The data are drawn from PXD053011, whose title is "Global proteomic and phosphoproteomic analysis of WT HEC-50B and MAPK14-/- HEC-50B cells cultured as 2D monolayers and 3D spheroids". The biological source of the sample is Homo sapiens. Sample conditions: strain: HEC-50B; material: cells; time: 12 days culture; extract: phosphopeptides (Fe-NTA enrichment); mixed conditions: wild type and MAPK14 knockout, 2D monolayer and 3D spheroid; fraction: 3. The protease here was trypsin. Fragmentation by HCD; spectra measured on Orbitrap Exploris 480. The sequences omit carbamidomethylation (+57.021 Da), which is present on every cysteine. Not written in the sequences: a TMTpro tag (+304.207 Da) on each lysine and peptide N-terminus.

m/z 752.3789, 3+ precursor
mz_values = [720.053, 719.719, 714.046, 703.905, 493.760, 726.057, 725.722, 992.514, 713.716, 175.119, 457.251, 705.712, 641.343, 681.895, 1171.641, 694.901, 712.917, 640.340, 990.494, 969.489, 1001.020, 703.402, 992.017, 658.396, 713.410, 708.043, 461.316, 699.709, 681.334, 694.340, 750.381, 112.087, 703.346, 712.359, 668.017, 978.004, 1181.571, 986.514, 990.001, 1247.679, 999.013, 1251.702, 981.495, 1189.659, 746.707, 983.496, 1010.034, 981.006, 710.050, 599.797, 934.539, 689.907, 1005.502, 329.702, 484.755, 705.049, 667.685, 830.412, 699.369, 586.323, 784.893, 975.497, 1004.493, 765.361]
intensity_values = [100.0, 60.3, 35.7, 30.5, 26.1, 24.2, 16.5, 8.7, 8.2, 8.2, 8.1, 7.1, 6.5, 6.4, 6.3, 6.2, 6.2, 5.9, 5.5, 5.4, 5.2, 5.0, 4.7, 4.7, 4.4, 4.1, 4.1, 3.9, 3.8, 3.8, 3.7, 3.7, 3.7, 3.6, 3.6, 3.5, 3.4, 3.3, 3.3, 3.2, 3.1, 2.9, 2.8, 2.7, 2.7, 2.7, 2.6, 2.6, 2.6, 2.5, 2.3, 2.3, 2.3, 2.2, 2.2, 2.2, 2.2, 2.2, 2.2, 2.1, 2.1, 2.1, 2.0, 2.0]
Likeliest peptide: RQS[Phospho]LTSPDSQSARPANR
Est. probability: 85%
Also possible: something unlisted (15%)
PTMs: phosphorylation on S3
Molecular formula: C82[13C]7H153N30[15N]2O34P
Monoisotopic mass: 2254.1140 Da
Mass error: +0.4 ppm
Share of listed intensity explained: 51%
Backbone bonds with an ion: 6 of 16
Protein: Probable E3 ubiquitin-protein ligase HERC1 (HERC1, Q15751)
Residues: 2718-2734
Measured neutral mass: 2254.115 Da
Peak identities:
ion	m/z
immonium R-NH3	112.09
y1	175.12
b3-H3PO4++	329.70
y4	457.25
b1	461.32
y9-H2O++	484.76
y9++	493.76
b8-H3PO4++	586.32
y11++	599.80
b3-H3PO4	658.40
p-H3PO4+++	719.72
p-H3PO4+++ isotope	720.05
p-NH3+++	746.71
y14++	750.38
y15-H3PO4++	784.89
y9-NH3	969.49
y9	986.51
b16-H3PO4++	992.02
b16-H3PO4++ isotope	992.51
b8-H3PO4	1171.64
y11-NH3	1181.57